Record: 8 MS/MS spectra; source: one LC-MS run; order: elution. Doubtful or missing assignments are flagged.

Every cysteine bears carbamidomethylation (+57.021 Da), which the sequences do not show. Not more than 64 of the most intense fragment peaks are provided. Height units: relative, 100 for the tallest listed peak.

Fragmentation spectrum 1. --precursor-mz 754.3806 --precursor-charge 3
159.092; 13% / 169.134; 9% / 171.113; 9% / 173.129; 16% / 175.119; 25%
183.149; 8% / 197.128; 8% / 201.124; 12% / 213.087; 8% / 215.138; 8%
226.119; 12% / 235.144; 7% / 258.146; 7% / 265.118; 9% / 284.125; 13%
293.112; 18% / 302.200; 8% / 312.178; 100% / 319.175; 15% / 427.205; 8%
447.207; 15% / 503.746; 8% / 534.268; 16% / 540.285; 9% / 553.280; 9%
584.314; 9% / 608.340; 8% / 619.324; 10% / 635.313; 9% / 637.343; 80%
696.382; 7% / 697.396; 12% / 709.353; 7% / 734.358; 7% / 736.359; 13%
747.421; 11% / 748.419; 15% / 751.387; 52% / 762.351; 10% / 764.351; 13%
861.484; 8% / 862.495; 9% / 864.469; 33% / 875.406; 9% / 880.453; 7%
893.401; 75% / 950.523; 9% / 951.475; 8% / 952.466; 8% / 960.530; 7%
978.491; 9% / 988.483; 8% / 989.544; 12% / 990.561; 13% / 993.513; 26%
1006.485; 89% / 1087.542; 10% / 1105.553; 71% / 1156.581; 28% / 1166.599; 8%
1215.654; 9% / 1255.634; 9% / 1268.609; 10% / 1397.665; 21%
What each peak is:
y1: 175.119
y2: 312.178
y3: 427.205
y4: 540.285
y5: 637.343
y5++: 319.175
y6: 751.387
y7: 864.469
y8: 993.513
y9: 1156.581
y10: 1255.634
b2: 213.087
b3: 284.125
b5: 534.268
b6: 635.313
b7: 764.351
b8: 893.401
b8++: 447.207
b9: 1006.485
b9++: 503.746
b10: 1105.553
b10++: 553.280
b11: 1268.609
b12: 1397.665
y6-NH3: 734.358
b9-H2O: 988.483
b10-H2O: 1087.542
a7: 736.359
a9: 978.491
int(YE-CO): 265.118
int(YE): 293.112
Suggested sequence: [Delta:H(2)C(2)]-EGAIHTEEIVYELNPLDHR - 0.90
Share of listed intensity explained: 72%; Neutral mass: 2260.120 Da

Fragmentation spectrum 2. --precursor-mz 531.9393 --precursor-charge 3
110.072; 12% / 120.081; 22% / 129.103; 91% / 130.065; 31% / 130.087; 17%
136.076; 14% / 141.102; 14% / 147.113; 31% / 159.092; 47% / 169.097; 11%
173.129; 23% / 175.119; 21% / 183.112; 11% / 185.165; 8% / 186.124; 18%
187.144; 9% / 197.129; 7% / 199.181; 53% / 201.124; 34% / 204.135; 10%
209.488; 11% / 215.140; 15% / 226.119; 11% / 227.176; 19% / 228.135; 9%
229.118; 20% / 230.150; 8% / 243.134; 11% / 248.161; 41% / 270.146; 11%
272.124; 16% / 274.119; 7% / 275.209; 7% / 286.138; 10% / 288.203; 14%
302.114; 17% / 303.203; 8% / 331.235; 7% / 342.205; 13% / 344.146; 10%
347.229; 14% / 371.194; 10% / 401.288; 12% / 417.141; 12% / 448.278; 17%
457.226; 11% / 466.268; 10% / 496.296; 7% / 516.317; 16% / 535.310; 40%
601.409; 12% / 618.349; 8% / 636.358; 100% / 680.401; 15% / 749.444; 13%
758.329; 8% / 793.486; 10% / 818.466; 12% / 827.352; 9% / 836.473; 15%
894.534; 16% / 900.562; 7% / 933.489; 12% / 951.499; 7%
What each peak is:
y1: 147.113
y2: 248.161
y3: 347.229
y4: 448.278
y5: 535.310
y6: 636.358
y7: 749.444
y8: 836.473
y9: 951.499
b2: 227.176
b3: 342.205
b4: 457.226
y1-H2O: 129.103
y1-NH3: 130.087
y2-H2O: 230.150
y6-H2O: 618.349
y8-H2O: 818.466
y9-H2O: 933.489
b7-H2O: 827.352
a2: 199.181
int(SL-CO): 173.129
int(SL-H2O): 183.112
int(LT-CO): 187.144
int(LT-H2O): 197.129
int(SL): 201.124
int(LT): 215.140
int(LD): 229.118
int(N[Deamidated]W-CO): 274.119
int(N[Deamidated]W): 302.114
int(LDN[Deamidated]): 344.146
int(DN[Deamidated]W): 417.141
W immonium: 159.092
Suggested sequence: LLDN[Deamidated]WDSLTSTVTK - 0.98
Share of listed intensity explained: 65%; Neutral mass: 1592.796 Da

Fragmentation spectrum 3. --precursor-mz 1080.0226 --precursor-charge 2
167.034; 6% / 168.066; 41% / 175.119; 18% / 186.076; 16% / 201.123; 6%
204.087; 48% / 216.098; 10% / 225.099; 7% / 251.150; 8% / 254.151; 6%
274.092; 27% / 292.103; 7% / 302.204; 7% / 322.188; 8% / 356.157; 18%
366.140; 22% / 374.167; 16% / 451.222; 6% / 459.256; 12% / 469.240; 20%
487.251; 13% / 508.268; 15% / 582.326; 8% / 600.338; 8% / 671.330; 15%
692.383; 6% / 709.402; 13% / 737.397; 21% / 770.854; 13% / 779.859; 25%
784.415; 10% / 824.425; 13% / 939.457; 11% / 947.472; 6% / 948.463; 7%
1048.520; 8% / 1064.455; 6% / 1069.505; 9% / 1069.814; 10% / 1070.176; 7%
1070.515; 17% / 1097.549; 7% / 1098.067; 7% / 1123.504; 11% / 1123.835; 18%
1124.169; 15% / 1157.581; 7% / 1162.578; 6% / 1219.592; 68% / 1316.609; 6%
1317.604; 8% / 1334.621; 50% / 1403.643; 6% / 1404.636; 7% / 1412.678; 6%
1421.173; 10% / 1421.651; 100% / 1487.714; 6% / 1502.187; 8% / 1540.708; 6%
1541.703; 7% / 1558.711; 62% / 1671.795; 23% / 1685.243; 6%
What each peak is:
y1: 175.119
y2: 322.188
y3: 508.268
y4: 671.330
y5: 784.415
y6: 947.472
y7: 1048.520
y8: 1162.578
y9: 1219.592
y10: 1334.621
y11: 1421.651
y12: 1558.711
y12++: 779.859
y13: 1671.795
b4: 374.167
b5: 487.251
b6: 600.338
b7: 737.397
b8: 824.425
b9: 939.457
b14: 1487.714
y10-H2O: 1316.609
y10-NH3: 1317.604
y11-H2O: 1403.643
y11-NH3: 1404.636
y12-H2O: 1540.708
y12-H2O++: 770.854
b4-H2O: 356.157
b5-H2O: 469.240
b6-H2O: 582.326
a5: 459.256
a7: 709.402
parent-H2O++: 1070.515
int(SL): 201.123
int(SQ): 216.098
int(HS): 225.099
int(LH): 251.150
y12-H2O isotope: 1541.703
Suggested sequence: ASQSLLHSN[Deamidated]GNTYLYWFR isolated at M+1 - 0.90
Share of listed intensity explained: 67%; Neutral mass: 2158.031 Da (M+1 peak)

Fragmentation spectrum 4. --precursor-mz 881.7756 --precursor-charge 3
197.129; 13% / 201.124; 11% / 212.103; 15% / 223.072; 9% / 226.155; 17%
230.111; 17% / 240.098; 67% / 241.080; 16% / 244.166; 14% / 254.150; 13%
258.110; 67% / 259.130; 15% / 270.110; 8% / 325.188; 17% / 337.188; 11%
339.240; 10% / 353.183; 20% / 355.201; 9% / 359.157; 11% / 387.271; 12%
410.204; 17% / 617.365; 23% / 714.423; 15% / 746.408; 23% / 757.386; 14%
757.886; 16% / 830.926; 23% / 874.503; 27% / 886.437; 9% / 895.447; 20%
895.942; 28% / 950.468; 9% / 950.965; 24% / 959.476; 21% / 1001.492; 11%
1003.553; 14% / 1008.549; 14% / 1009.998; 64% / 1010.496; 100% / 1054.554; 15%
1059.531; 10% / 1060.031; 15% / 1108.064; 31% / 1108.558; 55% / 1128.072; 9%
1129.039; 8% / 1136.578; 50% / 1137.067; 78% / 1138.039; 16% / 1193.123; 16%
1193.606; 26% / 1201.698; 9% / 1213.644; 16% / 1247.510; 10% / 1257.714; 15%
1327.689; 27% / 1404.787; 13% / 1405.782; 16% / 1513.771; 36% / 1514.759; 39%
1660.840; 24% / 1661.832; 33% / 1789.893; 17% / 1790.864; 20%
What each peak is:
y3: 387.271
y5: 617.365
y6: 746.408
y7: 874.503
y8: 1003.553
y10: 1213.644
y12: 1514.759
y12++: 757.886
y13: 1661.832
y14: 1790.864
y14++: 895.942
y16++: 1010.496
y17++: 1060.031
y18++: 1108.558
y19++: 1137.067
y20++: 1193.606
b2: 258.110
b19++: 1129.039
y15-H2O++: 950.965
y16-H2O++: 1001.492
y19-H2O++: 1128.072
b2-H2O: 240.098
b2-NH3: 241.080
b3-H2O: 353.183
b4-H2O: 410.204
a2: 230.111
int(PV): 197.129
int(VT): 201.124
int(GPV): 254.150
int(GPVT): 355.201
int(TQE): 359.157
Suggested sequence: EQIGPVTQEFWDN[Ammonia-loss]LEKETEVLR - 0.40 / none of these - 0.60
Neutral mass: 2642.305 Da

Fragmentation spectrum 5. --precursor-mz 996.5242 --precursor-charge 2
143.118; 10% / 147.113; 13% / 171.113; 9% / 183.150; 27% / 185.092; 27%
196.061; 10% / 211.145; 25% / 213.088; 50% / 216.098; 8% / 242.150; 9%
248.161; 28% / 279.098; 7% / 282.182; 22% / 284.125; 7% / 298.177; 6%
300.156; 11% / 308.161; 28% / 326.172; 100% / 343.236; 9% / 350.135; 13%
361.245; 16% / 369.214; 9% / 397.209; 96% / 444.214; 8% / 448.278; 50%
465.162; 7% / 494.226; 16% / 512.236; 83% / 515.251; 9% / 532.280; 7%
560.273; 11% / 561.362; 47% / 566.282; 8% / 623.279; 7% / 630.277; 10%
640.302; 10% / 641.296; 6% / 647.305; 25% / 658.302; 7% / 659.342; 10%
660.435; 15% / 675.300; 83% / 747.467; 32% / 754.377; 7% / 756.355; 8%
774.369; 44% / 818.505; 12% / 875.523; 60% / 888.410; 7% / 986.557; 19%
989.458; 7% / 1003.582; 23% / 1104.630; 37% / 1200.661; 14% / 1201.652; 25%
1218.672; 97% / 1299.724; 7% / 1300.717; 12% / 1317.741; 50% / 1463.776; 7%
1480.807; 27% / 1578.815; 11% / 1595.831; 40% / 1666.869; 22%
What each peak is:
y1: 147.113
y2: 248.161
y3: 361.245
y4: 448.278
y5: 561.362
y6: 660.435
y7: 747.467
y8: 818.505
y9: 875.523
y10: 1003.582
y11: 1104.630
y12: 1218.672
y13: 1317.741
y14: 1480.807
y15: 1595.831
y16: 1666.869
b2: 213.088
b3: 326.172
b4: 397.209
b5: 512.236
b6: 675.300
b7: 774.369
b8: 888.410
b9: 989.458
y3-H2O: 343.236
y10-NH3: 986.557
y12-H2O: 1200.661
y12-NH3: 1201.652
y13-H2O: 1299.724
y13-NH3: 1300.717
y14-NH3: 1463.776
y15-NH3: 1578.815
b3-H2O: 308.161
b5-H2O: 494.226
b7-H2O: 756.355
a2: 185.092
a3: 298.177
a4: 369.214
a6: 647.305
int(PL-CO): 183.150
int(PL): 211.145
int(NT): 216.098
int(DY): 279.098
int(PLA): 282.182
int(LAD): 300.156
int(ADY): 350.135
int(PLADY): 560.273
int(PLADYV): 659.342
Suggested sequence: DPLADYVNTQGASVLSLTK - 0.99
Share of listed intensity explained: 91%; Neutral mass: 1991.034 Da; Termini: one end was not made by the enzyme

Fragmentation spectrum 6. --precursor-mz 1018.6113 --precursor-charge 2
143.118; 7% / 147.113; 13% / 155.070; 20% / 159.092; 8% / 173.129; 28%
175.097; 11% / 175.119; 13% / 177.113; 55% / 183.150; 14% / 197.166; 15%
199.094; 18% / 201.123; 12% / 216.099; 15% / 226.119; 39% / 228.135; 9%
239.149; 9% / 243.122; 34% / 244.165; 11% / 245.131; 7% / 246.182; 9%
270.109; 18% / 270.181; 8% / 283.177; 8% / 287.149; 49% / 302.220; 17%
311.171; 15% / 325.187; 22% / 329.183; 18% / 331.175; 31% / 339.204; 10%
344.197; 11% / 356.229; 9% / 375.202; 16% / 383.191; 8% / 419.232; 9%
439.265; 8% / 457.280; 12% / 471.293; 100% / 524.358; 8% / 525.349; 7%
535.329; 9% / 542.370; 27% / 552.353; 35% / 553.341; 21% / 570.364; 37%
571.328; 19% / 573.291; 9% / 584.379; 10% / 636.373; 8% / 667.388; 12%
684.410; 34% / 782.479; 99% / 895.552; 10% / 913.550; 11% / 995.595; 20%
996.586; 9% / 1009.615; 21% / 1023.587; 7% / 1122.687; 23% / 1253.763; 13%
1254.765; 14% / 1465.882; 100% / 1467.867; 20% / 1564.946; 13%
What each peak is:
y1: 147.113
y2: 246.182
y4: 471.293
y5: 584.379
y7: 782.479
y9: 1009.615
y10: 1122.687
y13: 1465.882
b3: 356.229
b4: 457.280
b5: 570.364
b8: 913.550
b11: 1253.763
b14: 1564.946
b3-NH3: 339.204
b4-H2O: 439.265
b5-H2O: 552.353
b5-NH3: 553.341
a5: 542.370
int(NT): 216.099
int(PQ): 226.119
int(LN): 228.135
int(PF): 245.131
int(LNT-H2O): 311.171
int(NIP): 325.187
int(LNT): 329.183
int(PFV): 344.197
int(PFVLN): 571.328
int(PTLPQV): 636.373
int(PFVLNI): 684.410
b11 isotope: 1254.765
Suggested sequence: KLNTLPFVLNIPTLPQVK isolated at M+1 - 0.90
Share of listed intensity explained: 60%; Neutral mass: 2035.208 Da (M+1 peak)

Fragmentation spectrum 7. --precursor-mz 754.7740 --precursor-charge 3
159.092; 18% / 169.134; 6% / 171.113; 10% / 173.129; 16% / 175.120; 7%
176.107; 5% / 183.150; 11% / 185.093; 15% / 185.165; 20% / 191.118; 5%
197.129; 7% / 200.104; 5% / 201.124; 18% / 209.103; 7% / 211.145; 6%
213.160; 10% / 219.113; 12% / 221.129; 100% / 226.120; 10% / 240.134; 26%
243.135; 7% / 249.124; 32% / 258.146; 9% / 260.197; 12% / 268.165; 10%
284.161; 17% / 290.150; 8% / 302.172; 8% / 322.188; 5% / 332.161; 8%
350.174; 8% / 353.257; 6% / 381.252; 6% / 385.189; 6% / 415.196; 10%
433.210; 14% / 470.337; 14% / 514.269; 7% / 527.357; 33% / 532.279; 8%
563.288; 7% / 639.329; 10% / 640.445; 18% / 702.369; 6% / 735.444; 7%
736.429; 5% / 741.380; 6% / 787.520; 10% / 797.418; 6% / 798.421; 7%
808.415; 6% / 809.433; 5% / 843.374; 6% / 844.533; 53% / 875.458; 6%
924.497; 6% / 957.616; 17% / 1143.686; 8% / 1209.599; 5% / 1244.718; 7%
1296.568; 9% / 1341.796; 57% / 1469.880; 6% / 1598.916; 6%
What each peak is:
y2: 260.197
y4: 470.337
y5: 527.357
y6: 640.445
y7: 787.520
y8: 844.533
y9: 957.616
y10: 1143.686
y11: 1244.718
y12: 1341.796
y13: 1469.880
y13++: 735.444
y14: 1598.916
b2: 249.124
b3: 350.174
b3-H2O: 332.161
b4-H2O: 433.210
b5-H2O: 532.279
a2: 221.129
int(LG): 171.113
int(TV-CO): 173.129
int(PI-CO): 183.150
int(VI-CO): 185.165
int(TV): 201.124
int(PI): 211.145
int(VI): 213.160
int(EK-H2O): 240.134
int(IE): 243.135
int(EK): 258.146
int(LGP): 268.165
int(TTV-H2O): 284.161
int(TTV): 302.172
int(LGPI): 381.252
int(PTW): 385.189
W immonium: 159.092
Suggested sequence: TFTTVIEKPTWLGFLGPIIK isolated at M+1 - 0.99
Share of listed intensity explained: 75%; Neutral mass: 2261.300 Da (M+1 peak)

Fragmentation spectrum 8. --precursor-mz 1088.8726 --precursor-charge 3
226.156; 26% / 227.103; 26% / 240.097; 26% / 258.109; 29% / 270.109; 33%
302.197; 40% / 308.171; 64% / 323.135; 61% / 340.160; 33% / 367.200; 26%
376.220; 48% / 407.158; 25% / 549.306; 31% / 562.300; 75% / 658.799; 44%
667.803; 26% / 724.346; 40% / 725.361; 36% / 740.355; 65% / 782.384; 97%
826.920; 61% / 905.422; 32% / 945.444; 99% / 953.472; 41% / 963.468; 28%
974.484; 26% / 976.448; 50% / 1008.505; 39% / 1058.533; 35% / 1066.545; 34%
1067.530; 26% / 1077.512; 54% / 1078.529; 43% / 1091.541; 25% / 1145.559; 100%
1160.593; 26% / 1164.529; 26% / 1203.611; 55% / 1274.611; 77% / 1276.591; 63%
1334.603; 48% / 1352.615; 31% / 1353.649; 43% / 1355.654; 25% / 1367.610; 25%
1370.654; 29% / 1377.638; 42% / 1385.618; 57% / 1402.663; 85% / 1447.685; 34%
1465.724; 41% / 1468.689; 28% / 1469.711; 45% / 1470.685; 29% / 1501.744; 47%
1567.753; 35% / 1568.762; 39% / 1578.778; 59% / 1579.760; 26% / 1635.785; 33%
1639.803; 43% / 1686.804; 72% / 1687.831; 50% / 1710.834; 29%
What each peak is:
y5: 549.306
y13: 1469.711
y19++: 1091.541
b3: 407.158
y24-NH3++: 1370.654
b10-H2O: 1160.593
b25-H2O++: 1447.685
Suggested sequence: DYQVPDLHIPEFQ[Deamidated]LPHMSHTLDVPTFGK isolated at M+2 - 0.45 / none of these - 0.55
Neutral mass: 3263.596 Da (M+2 peak)

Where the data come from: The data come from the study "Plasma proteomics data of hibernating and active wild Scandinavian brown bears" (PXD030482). The sample was prepared from Ursus arctos arctos. Experimental condition: material: blood plasma (EDTA); extract: 50K MWCO filter permeate. The proteins had been digested by trypsin. Note that the data were acquired on Q Exactive HF with HCD fragmentation.